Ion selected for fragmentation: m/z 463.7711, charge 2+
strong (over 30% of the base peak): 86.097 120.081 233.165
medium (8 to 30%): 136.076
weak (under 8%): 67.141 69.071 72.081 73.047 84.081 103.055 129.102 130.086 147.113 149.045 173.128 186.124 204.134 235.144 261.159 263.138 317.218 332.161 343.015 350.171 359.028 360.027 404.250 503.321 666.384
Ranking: {"FIYVSLGK": "99%"}
PTMs: none | Formula: C46H71N9O11 | Calculated mass: 925.5273 Da | Precursor error: +0.4 ppm | Source protein: Transcription termination/antitermination protein NusA (nusA, A0A0B6AQV5) | Protein positions: 149-156 | Protein's organism: Priestia megaterium | Neutral mass: 925.528 Da
Assigned peaks: 147.113: y1 | 204.134: y2 | 317.218: y3 | 404.250: y4 | 503.321: y5 | 666.384: y6 | 261.159: b2 | 129.102: y1-H2O | 130.086: y1-NH3 | 186.124: y2-H2O | 233.165: a2 | 235.144: internal YV-CO | 263.138: internal YV | 332.161: internal YVS-H2O | 350.171: internal YVS | 72.081: immonium V | 84.081: immonium K-NH3 | 86.097: immonium L/I | 120.081: immonium F | 136.076: immonium Y

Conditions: Species: Priestia megaterium NBRC 15308 = ATCC 14581. Experimental condition: strain: NBRC 15308 (ATCC 14581). Protease used: trypsin. Data acquired on Q Exactive.